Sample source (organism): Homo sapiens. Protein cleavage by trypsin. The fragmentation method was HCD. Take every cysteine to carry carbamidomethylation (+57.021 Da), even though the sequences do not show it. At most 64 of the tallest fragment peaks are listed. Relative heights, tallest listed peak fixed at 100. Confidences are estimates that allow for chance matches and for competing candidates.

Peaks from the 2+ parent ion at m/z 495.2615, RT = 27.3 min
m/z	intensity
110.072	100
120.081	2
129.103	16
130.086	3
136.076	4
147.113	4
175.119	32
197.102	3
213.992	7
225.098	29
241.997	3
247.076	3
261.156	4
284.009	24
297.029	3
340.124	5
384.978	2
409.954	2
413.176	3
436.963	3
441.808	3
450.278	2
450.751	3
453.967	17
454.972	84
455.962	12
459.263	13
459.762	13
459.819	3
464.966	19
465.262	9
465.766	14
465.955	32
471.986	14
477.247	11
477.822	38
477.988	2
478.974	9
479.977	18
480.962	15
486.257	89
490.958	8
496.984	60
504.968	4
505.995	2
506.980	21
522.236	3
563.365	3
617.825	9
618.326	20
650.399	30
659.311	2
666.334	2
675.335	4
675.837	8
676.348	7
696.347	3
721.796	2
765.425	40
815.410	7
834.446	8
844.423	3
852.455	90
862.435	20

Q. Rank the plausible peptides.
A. HSDSLFKR
Estimated confidence: 99%

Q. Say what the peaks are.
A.
175.119	y1
450.278	y3
563.365	y4
650.399	y5
765.425	y6
852.455	y7
225.098	b2
340.124	b3
815.410	b7
834.446	y7-H2O
522.236	b5-H2O
197.102	a2
486.257	prec-H2O(2+)
110.072	imm(H)
120.081	imm(F)

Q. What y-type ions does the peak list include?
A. y1, y3, y4, y5, y6 and y7.

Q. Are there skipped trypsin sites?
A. After K7; 1 in total.